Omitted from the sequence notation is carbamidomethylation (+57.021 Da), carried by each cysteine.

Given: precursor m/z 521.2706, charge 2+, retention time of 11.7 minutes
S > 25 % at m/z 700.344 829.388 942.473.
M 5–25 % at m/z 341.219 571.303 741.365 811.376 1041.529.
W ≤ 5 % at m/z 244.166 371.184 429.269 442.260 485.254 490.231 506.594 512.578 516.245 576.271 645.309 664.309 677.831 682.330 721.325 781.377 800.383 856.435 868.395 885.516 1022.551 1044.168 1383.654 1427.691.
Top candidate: VLEEETPPK, probability 99%
Mods: none
Chemical formula: C46H76N10O17
Theoretical neutral mass: 1040.5390 Da
Explained intensity: 78%
Cleavages seen: 7 of 8
Taxon: Periconia digitata
Observed mass: 1040.527 Da
Order not fixed by the main ion series: P8-K9
What each peak is: 244.166 [y2 +PK]; 341.219 [y3 +P]; 442.260 [y4 +T]; 571.303 [y5 +E]; 700.344 [y6 +E]; 829.388 [y7 +E]; 942.473 [y8 +L]; 682.330 [y6-18]; 811.376 [y7-18]

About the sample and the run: organism=Periconia digitata. The digestion used trypsin. The instrument used was timsTOF Pro.